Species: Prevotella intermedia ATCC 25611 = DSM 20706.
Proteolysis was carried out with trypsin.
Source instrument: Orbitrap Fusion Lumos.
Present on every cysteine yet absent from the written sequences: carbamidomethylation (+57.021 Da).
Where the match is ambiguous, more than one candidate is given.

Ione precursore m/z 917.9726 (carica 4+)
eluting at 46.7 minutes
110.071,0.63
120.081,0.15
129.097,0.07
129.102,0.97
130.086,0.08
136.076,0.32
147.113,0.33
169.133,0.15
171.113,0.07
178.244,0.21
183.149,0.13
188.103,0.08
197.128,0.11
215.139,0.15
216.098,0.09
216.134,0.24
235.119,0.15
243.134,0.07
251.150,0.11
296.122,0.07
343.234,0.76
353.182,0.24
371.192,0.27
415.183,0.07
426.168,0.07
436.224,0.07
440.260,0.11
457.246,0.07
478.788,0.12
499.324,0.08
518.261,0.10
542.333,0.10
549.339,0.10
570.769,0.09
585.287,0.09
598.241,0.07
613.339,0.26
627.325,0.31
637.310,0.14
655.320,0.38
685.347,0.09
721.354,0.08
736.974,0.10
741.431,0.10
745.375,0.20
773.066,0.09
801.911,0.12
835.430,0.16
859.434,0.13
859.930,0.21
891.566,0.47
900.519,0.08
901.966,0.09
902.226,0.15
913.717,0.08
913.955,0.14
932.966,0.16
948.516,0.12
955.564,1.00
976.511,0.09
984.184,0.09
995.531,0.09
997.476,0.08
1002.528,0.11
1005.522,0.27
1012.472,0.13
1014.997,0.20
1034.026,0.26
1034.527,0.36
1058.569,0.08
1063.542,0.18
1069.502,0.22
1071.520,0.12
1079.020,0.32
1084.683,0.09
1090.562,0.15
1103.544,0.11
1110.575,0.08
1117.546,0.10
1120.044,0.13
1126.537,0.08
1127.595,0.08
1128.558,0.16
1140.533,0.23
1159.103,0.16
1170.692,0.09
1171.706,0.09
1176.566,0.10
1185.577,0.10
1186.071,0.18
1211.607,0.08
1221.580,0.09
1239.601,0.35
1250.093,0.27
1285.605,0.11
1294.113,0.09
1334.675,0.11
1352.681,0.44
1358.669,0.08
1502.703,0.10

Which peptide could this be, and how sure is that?
EIQFHPTTDAVLHIDFYEVNESKPIVM[Oxidation]GVPVK
Match confidence: near certain, 99%

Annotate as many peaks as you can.
y1 +K: 147.113
y3 +PV: 343.234
y5 +GV: 499.324
y9: 955.564
y10++ +K: 542.333
y11 +S: 1170.692
y17++: 976.511
y18++ +D: 1034.026
y19++ +I: 1090.562
y20++ +H: 1159.103
y20+++: 773.066
y27+++: 1005.522
b2 +EI: 243.134
b3 +Q: 371.192
b4 +F: 518.261
b5 +H: 655.320
b9: 1069.502
b10 +A: 1140.533
b10++: 570.769
b11 +V: 1239.601
b12 +L: 1352.681
b13++ +H: 745.375
b14++ +I: 801.911
b15++ +D: 859.434
b16++ +F: 932.966
b18++ +YE: 1079.020
b19++ +V: 1128.558
b20++ +N: 1185.577
b21++ +E: 1250.093
y1-H2O: 129.102
y1-NH3: 130.086
y9-CH4SO: 891.566
y19-CH4SO++: 1058.569
b3-H2O: 353.182
b5-H2O: 637.310
b11-H2O: 1221.580
b12-H2O: 1334.675
b19-NH3++: 1120.044
b20-H2O++: 1176.566
a2: 215.139
a5: 627.325
a11: 1211.607
precursor-NH3++++: 913.717
int(VP-CO): 169.133
int(AV): 171.113
int(VP): 197.128
int(SK): 216.134
int(HP): 235.119
int(LH): 251.150
int(PTTD): 415.183
int(DFY): 426.168
int(PIVM[Oxidation]): 457.246
int(PTTDAV): 585.287
int(PIVM[Oxidation]GV): 613.339
imm H: 110.071
imm F: 120.081
imm Y: 136.076
b15++ M+1: 859.930
y18++ M+1: 1034.527
b20++ M+1: 1186.071

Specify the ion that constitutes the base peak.
m/z: 955.564 | Ion: y9 | Description: the last 9 residues (PIVMGVPVK), charge 1+

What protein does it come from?
Large ribosomal subunit protein bL25 (rplY, A0A1P8JK08), residues 81 to 112.

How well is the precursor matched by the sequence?
+0.5 ppm, based on a calculated m/z of 917.9722.

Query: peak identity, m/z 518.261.
The ion b4 gives the peak at m/z 518.261; it corresponds to the first 4 residues (EIQF), charge 1+.